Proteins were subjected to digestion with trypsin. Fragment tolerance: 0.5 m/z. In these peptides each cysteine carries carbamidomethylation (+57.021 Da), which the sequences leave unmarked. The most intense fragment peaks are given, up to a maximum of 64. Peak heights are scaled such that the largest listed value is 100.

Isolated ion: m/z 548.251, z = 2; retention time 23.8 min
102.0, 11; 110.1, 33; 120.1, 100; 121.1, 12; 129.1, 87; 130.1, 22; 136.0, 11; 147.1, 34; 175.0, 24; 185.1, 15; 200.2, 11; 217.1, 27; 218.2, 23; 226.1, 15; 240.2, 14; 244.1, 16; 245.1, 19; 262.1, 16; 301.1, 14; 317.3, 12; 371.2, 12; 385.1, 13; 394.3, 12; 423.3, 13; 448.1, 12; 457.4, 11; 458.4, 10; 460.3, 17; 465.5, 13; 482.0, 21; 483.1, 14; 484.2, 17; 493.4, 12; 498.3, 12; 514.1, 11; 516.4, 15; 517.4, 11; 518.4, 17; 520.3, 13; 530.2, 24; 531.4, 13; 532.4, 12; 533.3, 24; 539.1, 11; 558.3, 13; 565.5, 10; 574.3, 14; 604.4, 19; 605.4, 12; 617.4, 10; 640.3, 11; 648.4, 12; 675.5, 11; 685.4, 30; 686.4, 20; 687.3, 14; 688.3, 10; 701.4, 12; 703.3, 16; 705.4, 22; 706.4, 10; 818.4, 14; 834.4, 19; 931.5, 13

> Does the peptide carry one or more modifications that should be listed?
No.

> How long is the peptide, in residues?
10 amino acid residues.

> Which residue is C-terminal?
That is lysine (K).

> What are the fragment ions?
ion	m/z
y1	147.1
y2	218.2
y3	317.3
y5	533.3
y6	648.4
y7	705.4
y8	834.4
b2	262.1
b4	448.1
y1-H2O	129.1
y2-H2O	200.2
b2-H2O	244.1
b2-NH3	245.1
y7 iso1	706.4

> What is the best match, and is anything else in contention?
FNEGDSEVAK [confident]

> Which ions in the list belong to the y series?
y1, y2, y3, y5, y6, y7 and y8.

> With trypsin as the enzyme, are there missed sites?
No, none.

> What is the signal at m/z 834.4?
For m/z 834.4, the assignment is y8: the last 8 residues (EGDSEVAK), charge 1+.

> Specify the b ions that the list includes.
b2 and b4.